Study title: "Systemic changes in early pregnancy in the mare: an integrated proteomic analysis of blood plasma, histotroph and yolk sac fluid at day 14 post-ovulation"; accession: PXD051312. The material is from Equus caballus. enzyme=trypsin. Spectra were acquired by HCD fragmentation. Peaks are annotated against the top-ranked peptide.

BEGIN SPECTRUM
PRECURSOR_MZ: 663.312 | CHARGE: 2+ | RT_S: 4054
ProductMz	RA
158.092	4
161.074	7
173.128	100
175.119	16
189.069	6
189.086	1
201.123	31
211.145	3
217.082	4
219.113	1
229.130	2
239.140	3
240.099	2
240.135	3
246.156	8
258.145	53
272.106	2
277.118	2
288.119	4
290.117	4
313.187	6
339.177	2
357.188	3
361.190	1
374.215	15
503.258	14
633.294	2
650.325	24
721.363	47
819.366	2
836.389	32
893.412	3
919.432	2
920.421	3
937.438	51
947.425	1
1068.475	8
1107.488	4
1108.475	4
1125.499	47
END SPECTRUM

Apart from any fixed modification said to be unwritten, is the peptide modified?
Negative.

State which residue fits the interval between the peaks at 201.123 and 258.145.
It works out to 57.022, which fits glycine (G) (residue mass 57.021).

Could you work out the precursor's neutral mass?
1324.609 Da; that is (m/z − 1.00728) times 2.

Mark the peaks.
y1 +R at 175.12, y2 +A at 246.16, y3 +Q at 374.22, y4 +E at 503.26, y5 +F at 650.33, y6 +A at 721.36, y7 +D at 836.39, y8 +T at 937.44, y9 +M at 1068.48, y10 +G at 1125.50, b2 +SL at 201.12, b3 +G at 258.15, y1-NH3 at 158.09, y2-NH3 at 229.13, y3-NH3 at 357.19, y5-NH3 at 633.29, y7-NH3 at 819.37, y8-H2O at 919.43, y10-H2O at 1107.49, y10-NH3 at 1108.48, b3-H2O at 240.14, a2 at 173.13, int GM-CO at 161.07, int GM at 189.07, int TD-CO at 189.09, int TD at 217.08, int AF at 219.11, int GMT-H2O at 272.11, int FE at 277.12, int TDA at 288.12, int GMT at 290.12

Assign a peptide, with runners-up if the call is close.
* SLGMTDAFEQAR, almost certain, 99%

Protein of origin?
Serpin B6 (SERPINB6, A0A9L0SEM8), residues 397 to 408.

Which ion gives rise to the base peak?
Ion a2 is the peak at m/z 173.128: the first 2 residues (SL), charge 1+, minus CO.

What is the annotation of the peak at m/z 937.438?
The identity of the m/z 937.438 peak is y8: the last 8 residues (TDAFEQAR), charge 1+.

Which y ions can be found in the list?
y1, y2, y3, y4, y5, y6, y7, y8, y9 and y10.